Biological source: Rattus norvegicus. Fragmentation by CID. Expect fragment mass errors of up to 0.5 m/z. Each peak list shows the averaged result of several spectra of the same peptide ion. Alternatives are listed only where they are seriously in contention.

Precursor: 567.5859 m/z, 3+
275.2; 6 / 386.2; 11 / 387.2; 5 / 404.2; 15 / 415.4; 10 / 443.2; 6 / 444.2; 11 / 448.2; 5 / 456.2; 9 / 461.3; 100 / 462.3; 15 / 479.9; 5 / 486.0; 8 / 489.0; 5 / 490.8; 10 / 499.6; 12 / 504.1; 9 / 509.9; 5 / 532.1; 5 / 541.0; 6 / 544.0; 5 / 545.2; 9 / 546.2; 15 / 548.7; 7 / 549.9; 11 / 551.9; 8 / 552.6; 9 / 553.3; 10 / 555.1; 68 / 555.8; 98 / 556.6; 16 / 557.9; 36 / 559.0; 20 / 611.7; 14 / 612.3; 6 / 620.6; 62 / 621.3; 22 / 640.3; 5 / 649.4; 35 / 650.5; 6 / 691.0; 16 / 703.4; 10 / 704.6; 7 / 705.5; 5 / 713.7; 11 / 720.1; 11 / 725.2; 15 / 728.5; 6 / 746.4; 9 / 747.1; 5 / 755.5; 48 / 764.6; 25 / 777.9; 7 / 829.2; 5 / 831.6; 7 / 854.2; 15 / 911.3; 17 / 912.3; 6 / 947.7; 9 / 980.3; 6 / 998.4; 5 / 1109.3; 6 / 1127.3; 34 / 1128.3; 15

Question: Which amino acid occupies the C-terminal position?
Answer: Lysine, symbol K.

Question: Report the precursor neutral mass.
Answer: Result 1699.736 Da; calc: (m/z − 1.00728) × 3.

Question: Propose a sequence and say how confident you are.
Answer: [Acetyl]-MEGHVEEGSELGEQK - 0.99

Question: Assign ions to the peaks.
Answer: [(461.3, "y4"), (555.1, "b10-H2O++"), (620.6, "b11++"), (755.5, "y14-H2O++"), (649.4, "b12++"), (1127.3, "b10"), (764.6, "y14++"), (911.3, "b8"), (691.0, "y13-H2O++"), (462.3, "y4 13C"), (725.2, "b6"), (854.2, "b7"), (1128.3, "b10 13C"), (404.2, "y3"), (611.7, "b11-H2O++"), (499.6, "b9++"), (713.7, "b13++"), (444.2, "y4-NH3"), (386.2, "y3-H2O"), (490.8, "b9-H2O++"), (703.4, "y6"), (553.3, "y10++"), (456.2, "b8++"), (777.9, "b14++"), (443.2, "y4-H2O"), (275.2, "y2"), (980.3, "b9-H2O"), (1109.3, "b10-H2O"), (912.3, "b8 13C"), (998.4, "b9"), (489.0, "y9++"), (640.3, "b12-H2O++")]